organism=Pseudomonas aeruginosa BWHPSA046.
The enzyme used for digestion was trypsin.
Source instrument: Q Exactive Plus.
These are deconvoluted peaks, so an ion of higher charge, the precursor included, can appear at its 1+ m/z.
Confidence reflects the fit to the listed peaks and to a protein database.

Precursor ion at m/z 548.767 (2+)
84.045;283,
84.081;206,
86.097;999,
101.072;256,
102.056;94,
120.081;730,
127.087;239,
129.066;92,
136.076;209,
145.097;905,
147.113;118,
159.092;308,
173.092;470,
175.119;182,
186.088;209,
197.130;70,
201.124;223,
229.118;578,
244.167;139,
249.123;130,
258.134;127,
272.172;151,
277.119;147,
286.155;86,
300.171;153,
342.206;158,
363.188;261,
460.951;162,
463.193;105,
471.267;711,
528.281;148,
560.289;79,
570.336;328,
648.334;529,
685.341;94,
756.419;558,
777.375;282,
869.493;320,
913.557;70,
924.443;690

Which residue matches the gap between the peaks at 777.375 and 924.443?
Gap of 147.068 observed, consistent with residue mass 147.068 for phenylalanine (F).

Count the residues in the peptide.
9 residues.

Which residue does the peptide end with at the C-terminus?
K = lysine.

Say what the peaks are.
y1 = 147.113, y3 = 363.188, y5 = 648.334, y6 = 777.375, y7 = 924.443, b2 = 173.092, a2 = 145.097, int(FEW) = 463.193, imm E-H2O = 84.045, imm K-NH3 = 84.081, imm E = 102.056, imm F = 120.081, imm W = 159.092

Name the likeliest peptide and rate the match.
  TAFEWVTDK (99%)

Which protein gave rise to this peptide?
Histidine--tRNA ligase (hisS, Q9HXJ5), residues 268 to 276.

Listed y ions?
y1, y3, y5, y6 and y7.

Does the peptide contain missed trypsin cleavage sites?
Missed cleavages: none.